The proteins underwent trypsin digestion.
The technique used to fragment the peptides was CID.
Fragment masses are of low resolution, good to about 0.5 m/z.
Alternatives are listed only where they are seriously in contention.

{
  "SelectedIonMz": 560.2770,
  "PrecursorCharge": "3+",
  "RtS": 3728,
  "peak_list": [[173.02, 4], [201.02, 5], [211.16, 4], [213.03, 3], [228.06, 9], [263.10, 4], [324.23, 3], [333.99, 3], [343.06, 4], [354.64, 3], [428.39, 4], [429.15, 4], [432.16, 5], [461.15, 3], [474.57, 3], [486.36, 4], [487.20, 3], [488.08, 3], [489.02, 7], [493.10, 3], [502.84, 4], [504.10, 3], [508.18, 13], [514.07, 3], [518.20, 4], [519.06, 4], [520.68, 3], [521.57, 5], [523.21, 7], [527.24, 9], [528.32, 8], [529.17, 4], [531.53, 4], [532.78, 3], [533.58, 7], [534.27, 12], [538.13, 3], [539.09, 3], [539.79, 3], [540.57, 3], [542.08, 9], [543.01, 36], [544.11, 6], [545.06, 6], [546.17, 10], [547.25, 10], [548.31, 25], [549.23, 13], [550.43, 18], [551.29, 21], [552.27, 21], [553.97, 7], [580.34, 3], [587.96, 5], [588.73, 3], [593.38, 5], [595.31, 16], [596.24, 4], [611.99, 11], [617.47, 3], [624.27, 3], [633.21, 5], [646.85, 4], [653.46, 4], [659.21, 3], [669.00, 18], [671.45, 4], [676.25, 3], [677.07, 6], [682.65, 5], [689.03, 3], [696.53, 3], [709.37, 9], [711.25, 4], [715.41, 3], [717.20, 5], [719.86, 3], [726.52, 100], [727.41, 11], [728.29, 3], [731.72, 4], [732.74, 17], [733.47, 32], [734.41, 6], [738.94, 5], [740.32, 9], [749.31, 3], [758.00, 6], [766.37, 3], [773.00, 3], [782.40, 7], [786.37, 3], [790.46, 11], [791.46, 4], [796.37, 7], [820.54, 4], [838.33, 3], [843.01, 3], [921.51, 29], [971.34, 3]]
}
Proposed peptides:
  VQDIRDDELSWFR	high, 99%
Modifications: none | Elemental formula: C74H111N21O24 | Calculated monoisotopic mass: 1677.8111 Da | Precursor mass error: -1.1 ppm | Explained intensity: 31% | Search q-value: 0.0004 | Residues whose order the peaks leave open: I4-E8, W11-R13
Fragment annotation:
  228.06 b2
  343.06 b3
  508.18 y3
  527.24 y12³⁺
  543.01 b9²⁺
  595.31 y4
  596.24 y4 isotope
  611.99 y9²⁺ or b5
  669.00 y10²⁺
  709.37 b6-H2O
  726.52 y11²⁺
  790.46 y12²⁺
  971.34 b8